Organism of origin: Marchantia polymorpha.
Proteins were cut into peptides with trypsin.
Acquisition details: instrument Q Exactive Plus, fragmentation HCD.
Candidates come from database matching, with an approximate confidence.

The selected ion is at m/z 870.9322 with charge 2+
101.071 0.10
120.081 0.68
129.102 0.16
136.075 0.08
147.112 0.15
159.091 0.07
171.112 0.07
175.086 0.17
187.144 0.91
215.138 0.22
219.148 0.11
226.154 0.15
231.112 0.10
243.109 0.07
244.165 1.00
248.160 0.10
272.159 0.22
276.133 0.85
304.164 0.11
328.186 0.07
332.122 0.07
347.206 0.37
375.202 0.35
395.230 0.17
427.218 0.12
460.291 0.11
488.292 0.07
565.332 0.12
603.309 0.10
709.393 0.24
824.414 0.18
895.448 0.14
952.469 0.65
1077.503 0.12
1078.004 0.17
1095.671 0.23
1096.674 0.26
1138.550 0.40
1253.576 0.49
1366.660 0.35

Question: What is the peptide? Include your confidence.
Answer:
1. AGFVLDWGADGSGLFTK (confidence 0.99)

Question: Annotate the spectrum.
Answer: b3+ (276.133) | imm(F) (120.081) | y10+ (952.469) | y12+ (1253.576) | y11+ (1138.550) | a4+ (347.206) | b4+ (375.202) | y13+ (1366.660) | y7+ (709.393) | y8+ (824.414) | y3+ (395.230) | y1-H2O+ (129.102) | y1+ (147.112) | y9+ (895.448) | y5+ (565.332) | int GFV (304.164) | a2+ (101.071) | y2+ (248.160) | b6+ (603.309) | imm(W) (159.091) | int GL (171.112) | int VLD (328.186)

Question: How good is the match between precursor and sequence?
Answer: Expected m/z 870.9332; deviation -1.2 ppm.

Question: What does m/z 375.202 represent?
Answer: At m/z 375.202: b4+, corresponding to the first 4 residues (AGFV), charge 1+.

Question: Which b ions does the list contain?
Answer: b3, b4 and b6.

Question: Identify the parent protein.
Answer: indole-3-pyruvate monooxygenase (Mp_6g01420, A0AAF6BME2), residues 441 to 457.